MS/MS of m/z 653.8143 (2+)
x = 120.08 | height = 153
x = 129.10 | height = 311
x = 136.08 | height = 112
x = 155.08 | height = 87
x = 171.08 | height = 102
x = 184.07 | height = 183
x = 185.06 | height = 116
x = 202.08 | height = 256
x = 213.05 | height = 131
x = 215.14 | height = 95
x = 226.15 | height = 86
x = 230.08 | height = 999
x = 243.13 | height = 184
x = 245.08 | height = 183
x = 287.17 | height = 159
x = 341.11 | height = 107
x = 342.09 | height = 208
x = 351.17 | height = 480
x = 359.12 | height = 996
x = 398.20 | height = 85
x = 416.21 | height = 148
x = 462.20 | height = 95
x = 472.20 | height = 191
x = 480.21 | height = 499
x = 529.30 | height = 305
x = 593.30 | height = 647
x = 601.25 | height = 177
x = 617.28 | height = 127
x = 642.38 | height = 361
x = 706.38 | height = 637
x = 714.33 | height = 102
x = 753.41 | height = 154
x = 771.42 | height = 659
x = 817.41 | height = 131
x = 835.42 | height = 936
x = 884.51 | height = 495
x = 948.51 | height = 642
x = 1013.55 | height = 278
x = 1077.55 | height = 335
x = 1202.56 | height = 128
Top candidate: NDELEIIEGM(ox)K
Assignment confidence: 99%
Alternative assignments: none in contention
Formula: C54H91N13O22S | Theoretical neutral mass: 1305.6122 Da | Precursor mass error: +1.4 ppm | Bonds covered: 7 of 10 | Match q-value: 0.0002 | Taxon: Homo sapiens | Observed mass: 1305.614 Da | Stretches of unproven order: N1-D2, G9-K11
Peak labels:
351.17	y3
480.21	y4
593.30	y5
706.38	y6
835.42	y7
948.51	y8
1077.55	y9
230.08	b2
359.12	b3
472.20	b4
601.25	b5
714.33	b6
129.10	y1-H2O
287.17	y3-CH4SO
416.21	y4-CH4SO
462.20	y4-H2O
529.30	y5-CH4SO
642.38	y6-CH4SO
771.42	y7-CH4SO
817.41	y7-H2O
884.51	y8-CH4SO
1013.55	y9-CH4SO
213.05	b2-NH3
341.11	b3-H2O
342.09	b3-NH3
202.08	a2
215.14	EL-CO internal
243.13	EL internal
245.08	DE internal

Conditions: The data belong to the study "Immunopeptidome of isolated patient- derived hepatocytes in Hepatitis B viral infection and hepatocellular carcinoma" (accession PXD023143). The sample comes from Homo sapiens. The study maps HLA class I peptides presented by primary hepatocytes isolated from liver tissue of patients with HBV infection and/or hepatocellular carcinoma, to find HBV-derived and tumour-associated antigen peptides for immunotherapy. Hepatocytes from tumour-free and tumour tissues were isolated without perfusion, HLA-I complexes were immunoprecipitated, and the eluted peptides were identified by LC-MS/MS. Digestion protocol: none (no protease). Instrument: Orbitrap Fusion Lumos; fragmentation: HCD.